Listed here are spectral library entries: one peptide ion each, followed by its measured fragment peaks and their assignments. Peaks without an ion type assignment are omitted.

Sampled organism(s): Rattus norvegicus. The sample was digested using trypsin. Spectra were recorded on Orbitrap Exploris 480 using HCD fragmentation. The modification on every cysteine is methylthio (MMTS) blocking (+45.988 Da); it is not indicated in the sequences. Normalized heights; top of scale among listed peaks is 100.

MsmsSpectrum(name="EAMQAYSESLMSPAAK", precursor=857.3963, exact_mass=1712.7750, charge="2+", mz=[136.076, 147.113, 173.092, 201.087, 218.150, 260.106, 314.117, 331.143, 332.126, 386.240, 442.175, 460.185, 473.272, 513.213, 531.222, 604.314, 682.829, 717.399, 804.427, 848.391, 933.470, 1020.503, 1183.567, 1254.603, 1365.642, 1382.660], h=[8, 10, 11, 38, 12, 34, 26, 28, 12, 59, 19, 12, 42, 30, 23, 22, 11, 12, 35, 7, 26, 89, 100, 74, 11, 18], assignment=["imm(Y)", "y1", "a2", "b2", "y2", "MQ internal", "b3-H2O", "AMQ internal", "b3", "y4", "b4-H2O", "b4", "y5", "b5-H2O", "b5", "y6", "y13-H2O++", "y7", "y8", "precursor-H2O++", "y9", "y10", "y11", "y12", "y13-NH3", "y13"])
Confidence in the match: 99%

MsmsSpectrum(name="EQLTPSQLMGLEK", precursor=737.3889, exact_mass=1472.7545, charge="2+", mz=[187.144, 215.138, 240.098, 258.109, 353.182, 371.192, 426.238, 446.259, 454.228, 472.241, 501.768, 552.287, 577.301, 690.390, 728.381, 905.474, 1002.529, 1103.576, 1216.662], h=[7, 10, 22, 30, 15, 11, 5, 9, 19, 5, 13, 5, 7, 5, 5, 6, 100, 25, 16], assignment=["LT-CO internal", "LT internal", "b2-H2O", "b2", "b3-H2O", "b3", "PSQL internal", "y4", "b4-H2O", "b4", "y9++", "y10++", "y5", "y6", "precursor-H2O++", "y8", "y9", "y10", "y11"])
Confidence in the match: 99%

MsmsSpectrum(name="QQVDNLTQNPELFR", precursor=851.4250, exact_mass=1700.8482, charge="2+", mz=[175.119, 240.097, 257.124, 339.165, 568.234, 607.323, 661.366, 681.320, 775.407, 842.428, 903.469, 1004.516, 1117.597, 1231.651, 1346.672, 1445.738], h=[15, 26, 26, 16, 13, 16, 44, 25, 35, 100, 26, 74, 17, 19, 41, 33], assignment=["y1", "b2-NH3", "b2", "b3-NH3", "b5-NH3", "y10-H2O++", "y5", "b6-NH3", "y6", "precursor-H2O++", "y7", "y8", "y9", "y10", "y11", "y12"])
Confidence in the match: 90%